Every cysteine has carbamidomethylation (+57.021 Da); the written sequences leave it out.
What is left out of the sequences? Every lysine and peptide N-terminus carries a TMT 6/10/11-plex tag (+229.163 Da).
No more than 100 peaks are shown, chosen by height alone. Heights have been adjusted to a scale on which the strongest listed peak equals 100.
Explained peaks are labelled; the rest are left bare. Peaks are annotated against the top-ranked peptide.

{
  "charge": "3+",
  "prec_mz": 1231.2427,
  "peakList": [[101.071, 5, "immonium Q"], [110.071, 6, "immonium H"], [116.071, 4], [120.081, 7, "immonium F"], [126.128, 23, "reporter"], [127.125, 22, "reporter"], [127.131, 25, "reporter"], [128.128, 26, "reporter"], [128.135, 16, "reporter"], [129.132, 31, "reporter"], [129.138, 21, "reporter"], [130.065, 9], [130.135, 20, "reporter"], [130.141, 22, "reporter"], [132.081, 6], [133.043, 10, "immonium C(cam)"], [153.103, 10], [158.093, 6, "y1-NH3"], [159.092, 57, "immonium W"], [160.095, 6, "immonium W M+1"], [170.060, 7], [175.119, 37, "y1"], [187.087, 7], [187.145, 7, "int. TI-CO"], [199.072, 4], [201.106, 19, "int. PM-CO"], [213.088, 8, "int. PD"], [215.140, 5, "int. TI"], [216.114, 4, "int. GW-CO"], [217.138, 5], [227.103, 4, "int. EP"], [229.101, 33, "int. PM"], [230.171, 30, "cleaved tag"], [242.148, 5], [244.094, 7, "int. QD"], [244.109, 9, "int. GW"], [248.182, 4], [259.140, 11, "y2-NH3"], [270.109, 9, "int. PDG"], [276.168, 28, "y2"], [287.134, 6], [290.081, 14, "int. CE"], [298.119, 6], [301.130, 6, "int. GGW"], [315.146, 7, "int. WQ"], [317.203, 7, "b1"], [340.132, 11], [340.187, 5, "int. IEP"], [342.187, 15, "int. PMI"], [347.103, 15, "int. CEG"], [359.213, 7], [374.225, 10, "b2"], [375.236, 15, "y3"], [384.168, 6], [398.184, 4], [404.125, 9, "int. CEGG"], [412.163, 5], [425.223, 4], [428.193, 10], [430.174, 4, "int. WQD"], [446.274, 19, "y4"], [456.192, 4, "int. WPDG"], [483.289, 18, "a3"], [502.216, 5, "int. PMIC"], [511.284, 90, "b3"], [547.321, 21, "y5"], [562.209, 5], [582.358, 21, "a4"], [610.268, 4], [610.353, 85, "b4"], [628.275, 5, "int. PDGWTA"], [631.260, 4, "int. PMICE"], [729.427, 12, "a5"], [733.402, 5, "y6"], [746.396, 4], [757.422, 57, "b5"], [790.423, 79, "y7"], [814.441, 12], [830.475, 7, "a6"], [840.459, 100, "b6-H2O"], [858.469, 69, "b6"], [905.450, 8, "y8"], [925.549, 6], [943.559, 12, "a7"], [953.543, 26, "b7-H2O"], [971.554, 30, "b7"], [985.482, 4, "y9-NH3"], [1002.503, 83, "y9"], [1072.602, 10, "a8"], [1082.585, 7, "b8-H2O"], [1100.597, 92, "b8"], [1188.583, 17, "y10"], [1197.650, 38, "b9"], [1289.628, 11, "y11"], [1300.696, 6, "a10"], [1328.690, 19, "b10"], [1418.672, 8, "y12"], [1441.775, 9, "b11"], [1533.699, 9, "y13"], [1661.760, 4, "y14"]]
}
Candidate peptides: {"SGHVFTIEPMICEGGWQDETWPDGWTAVTR": 0.99}
Molecular formula: C162[13C]4H240N41[15N]O50S2; Theoretical neutral mass: 3690.7074 Da; Mass error: -0.3 ppm; Bond coverage: 25 of 29; Protein: Methionine aminopeptidase 1 (METAP1, P53582); Neutral mass: 3690.706 Da; Order not shown by the fragments: C12-W16

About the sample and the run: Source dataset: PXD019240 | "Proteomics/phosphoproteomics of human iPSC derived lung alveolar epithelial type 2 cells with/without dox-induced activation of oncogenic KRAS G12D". The sample derives from Homo sapiens. Recorded for this sample: strain: iPSC line with NKX2-1 GFP and SFTPC tdTomato reporters; material: iPSC-derived alveolar epithelial type 2 cells; genotype: doxycycline-inducible KRAS G12D in AAVS1; extract: whole proteome; tmt mix: doxycycline vs vehicle. Protease for the digest: trypsin. Mass spectrometer: Q Exactive HF-X. Charge deconvolution was applied to those fragments whose charge was readable.